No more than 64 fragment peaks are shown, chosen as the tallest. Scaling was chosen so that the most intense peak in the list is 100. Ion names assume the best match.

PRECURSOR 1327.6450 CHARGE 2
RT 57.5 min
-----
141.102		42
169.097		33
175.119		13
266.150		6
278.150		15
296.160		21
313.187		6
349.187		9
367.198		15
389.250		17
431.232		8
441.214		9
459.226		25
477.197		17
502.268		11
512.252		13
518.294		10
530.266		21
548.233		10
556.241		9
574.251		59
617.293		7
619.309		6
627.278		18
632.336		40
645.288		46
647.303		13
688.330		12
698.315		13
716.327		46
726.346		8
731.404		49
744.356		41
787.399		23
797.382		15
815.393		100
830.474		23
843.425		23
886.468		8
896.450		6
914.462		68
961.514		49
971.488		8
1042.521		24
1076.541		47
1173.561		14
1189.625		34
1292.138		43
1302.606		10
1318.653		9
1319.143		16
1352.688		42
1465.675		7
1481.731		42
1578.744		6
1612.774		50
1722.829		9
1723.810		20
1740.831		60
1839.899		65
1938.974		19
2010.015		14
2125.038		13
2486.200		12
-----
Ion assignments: 815.393 (b8+); 914.462 (b9+); 1839.899 (y15+); 1740.831 (y14+); 574.251 (int(PPTYD)); 1612.774 (y13+); 731.404 (y6+); 961.514 (y8+); 1076.541 (y9+); 716.327 (b7+); 645.288 (b6+); 1292.138 (y22++); 1481.731 (y12+); 1352.688 (y11+); 141.102 (a2+); 632.336 (y5+); 1189.625 (y10+); 169.097 (b2+); 459.226 (int(PPTY)); 1042.521 (b10+); 787.399 (a8+); 830.474 (y7+); 530.266 (b5+); 296.160 (int(PPT)); 1723.810 (y14-NH3+); 1938.974 (y16+); 627.278 (b6-H2O+); 477.197 (int(PTYD)); 389.250 (y3+); 1319.143 (precursor-NH3++); 797.382 (b8-H2O+); 278.150 (int(PPT-H2O)); 367.198 (b4+); 2010.015 (y17+); 1173.561 (b11+); 512.252 (b5-H2O+); 698.315 (b7-H2O+); 647.303 (int(PTYDAV)); 175.119 (y1+); 2125.038 (y18+); 688.330 (a7+); 2486.200 (y21+); 502.268 (a5+); 548.233 (int(PTYDA)); 518.294 (y4+); 1302.606 (b12+); 1722.829 (y14-H2O+); 349.187 (b4-H2O+); 1318.653 (precursor-H2O++); 886.468 (a9+); 1465.675 (b13+); 617.293 (a6+); 896.450 (b9-H2O+); 1578.744 (b14+); 266.150 (b3+); 313.187 (int(VVN))
Peptide call: APPTYDAVVQMEYLDMVVNETLR
Match probability: 99%
Calculated mass: 2653.2768 Da | Precursor error: -0.5 ppm | Protein: Cytochrome P450 3A5 (CYP3A5, P20815) | Species: Homo sapiens | Order not shown by the fragments: T21-L22

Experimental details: Sample source (organism): Homo sapiens. Digestion enzyme: trypsin. Fragment ions were generated by HCD.